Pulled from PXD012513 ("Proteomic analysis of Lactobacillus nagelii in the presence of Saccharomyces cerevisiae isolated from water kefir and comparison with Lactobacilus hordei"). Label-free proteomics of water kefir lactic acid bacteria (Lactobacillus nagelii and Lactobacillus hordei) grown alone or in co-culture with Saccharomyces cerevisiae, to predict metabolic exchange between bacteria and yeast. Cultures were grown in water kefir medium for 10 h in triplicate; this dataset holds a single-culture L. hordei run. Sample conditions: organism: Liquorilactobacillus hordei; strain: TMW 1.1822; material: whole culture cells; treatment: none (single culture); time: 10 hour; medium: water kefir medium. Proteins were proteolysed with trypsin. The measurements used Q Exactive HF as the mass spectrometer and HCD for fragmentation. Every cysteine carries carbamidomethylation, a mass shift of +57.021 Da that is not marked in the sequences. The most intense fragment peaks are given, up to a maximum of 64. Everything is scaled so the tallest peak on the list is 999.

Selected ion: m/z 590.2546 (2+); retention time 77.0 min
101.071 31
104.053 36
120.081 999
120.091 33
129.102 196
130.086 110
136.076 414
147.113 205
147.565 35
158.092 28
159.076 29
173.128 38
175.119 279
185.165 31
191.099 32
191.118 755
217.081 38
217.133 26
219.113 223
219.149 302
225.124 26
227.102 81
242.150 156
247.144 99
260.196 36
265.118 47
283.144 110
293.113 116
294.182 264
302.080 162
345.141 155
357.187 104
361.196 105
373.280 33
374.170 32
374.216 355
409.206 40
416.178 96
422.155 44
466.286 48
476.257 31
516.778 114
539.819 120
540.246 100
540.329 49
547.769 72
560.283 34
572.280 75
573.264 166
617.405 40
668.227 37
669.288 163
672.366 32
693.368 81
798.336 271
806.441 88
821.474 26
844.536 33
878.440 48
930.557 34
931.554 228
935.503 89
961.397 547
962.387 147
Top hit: AFYEEMDFK
Posterior probability: 0.99
Other possibilities: nothing close
Calculated monoisotopic mass: 1178.4954 Da
Mass error: -0.6 ppm
Intensity explained: 53%
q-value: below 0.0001
Protein: DNA polymerase I (polA, A0A3Q8C9T4)
Protein positions: 277-285
Protein's organism: Liquorilactobacillus hordei
Measured neutral mass: 1178.495 Da
Residues whose order the peaks leave open: A1-F2
Explained peaks: y1 at 147.113 | y2 at 294.182 | y3 at 409.206 | y4 at 540.246 | y5 at 669.288 | y6 at 798.336 | y7 at 961.397 | b2 at 219.113 | y1-H2O at 129.102 | y1-NH3 at 130.086 | a2 at 191.118 | internal YE-CO at 265.118 | internal YE at 293.113 | internal YEE at 422.155 | imm(M) at 104.053 | imm(F) at 120.081 | imm(Y) at 136.076